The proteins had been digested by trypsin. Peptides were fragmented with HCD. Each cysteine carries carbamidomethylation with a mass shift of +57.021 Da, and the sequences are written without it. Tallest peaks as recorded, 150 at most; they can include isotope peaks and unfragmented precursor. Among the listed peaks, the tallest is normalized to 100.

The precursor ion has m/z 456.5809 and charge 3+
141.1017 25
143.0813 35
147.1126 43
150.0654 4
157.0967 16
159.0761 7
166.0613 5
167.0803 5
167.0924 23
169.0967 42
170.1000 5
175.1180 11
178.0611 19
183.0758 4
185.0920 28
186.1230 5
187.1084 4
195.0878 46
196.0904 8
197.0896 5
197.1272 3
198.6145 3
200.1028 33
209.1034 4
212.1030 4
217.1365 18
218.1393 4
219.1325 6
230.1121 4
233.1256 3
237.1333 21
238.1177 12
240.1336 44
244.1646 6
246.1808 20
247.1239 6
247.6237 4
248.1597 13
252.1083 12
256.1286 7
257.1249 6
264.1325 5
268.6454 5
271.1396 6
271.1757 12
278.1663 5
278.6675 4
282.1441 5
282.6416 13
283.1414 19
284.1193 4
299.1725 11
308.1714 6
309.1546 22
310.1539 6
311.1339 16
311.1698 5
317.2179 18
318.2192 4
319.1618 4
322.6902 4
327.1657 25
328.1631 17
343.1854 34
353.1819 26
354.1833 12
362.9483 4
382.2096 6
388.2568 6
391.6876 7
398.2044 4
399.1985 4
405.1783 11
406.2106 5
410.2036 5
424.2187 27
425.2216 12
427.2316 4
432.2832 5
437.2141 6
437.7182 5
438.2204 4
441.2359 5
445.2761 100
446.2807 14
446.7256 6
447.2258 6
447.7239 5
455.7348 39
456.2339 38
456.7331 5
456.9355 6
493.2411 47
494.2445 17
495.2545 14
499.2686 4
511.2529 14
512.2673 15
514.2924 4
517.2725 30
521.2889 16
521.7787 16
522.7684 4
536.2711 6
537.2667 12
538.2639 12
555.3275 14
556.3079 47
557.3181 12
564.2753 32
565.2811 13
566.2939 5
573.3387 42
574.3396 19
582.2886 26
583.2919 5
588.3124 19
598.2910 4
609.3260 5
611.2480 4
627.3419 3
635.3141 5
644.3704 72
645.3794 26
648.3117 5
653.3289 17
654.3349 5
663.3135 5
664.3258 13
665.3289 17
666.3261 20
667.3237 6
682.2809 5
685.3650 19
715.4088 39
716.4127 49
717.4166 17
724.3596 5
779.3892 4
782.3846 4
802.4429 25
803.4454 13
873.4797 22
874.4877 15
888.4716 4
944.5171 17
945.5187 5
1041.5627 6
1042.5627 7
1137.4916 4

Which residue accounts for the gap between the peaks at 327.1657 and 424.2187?
Gap 97.0530: proline (P), residue mass 97.0528.

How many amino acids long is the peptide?
It contains 16 residues.

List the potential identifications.
AAPSPAASAAQGAAVK, 99%

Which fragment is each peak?
| m/z | ion |
|---|---|
| 445.2761 | y5 |
| 644.3704 | y7 |
| 556.3079 | y6-17 |
| 240.1336 | b3 |
| 147.1126 | y1 |
| 573.3387 | y6 |
| 715.4088 | y8 |
| 143.0813 | b2 |
| 200.1028 | internal-GAA |
| 424.2187 | b5 |
| 353.1819 | internal-APSP |
| 645.3794 | y7+i |
| 802.4429 | y9 |
| 327.1657 | b4 |
| 873.4797 | y10 |
| 309.1546 | b4-18 |
| 246.1808 | y2 |
| 574.3396 | y6+i |
| 317.2179 | y3 |
| 328.1631 | internal-AAQG |
| 944.5171 | y11 |
| 653.3289 | b8 |
| 521.2889 | y12^2 |
| 874.4877 | y10+i |
| 495.2545 | b6 |
| 446.2807 | y5+i |
| 511.2529 | internal-PSPAAS |
| 803.4454 | y9+i |
| 425.2216 | b5+i |
| 354.1833 | internal-APSP+i |
| 238.1177 | internal-APS-18 |
| 299.1725 | a4 |
| 256.1286 | internal-APS |
| 1042.5627 | y12+i |
| 388.2568 | y4 |
| 271.1396 | internal-AAQ |
| 257.1249 | internal-AQG |
| 1041.5627 | y12 |
| 264.1325 | internal-PSP-18 |
| 724.3596 | b9 |
| 406.2106 | b5-18 |
| 945.5187 | y11+i |
| 566.2939 | b7 |
| 635.3141 | b8-18 |
| 282.1441 | internal-PSP |
| 654.3349 | b8+i |
| 322.6902 | y7^2 |
| 212.1030 | internal-AAS-18 |
| 398.2044 | internal-PAASA |
| 230.1121 | internal-AAS |
| 318.2192 | y3+i |
| 627.3419 | y7-17 |

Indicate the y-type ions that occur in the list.
y1, y2, y3, y4, y5, y6, y7, y8, y9, y10, y11 and y12.

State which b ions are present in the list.
b2, b3, b4, b5, b6, b7, b8 and b9.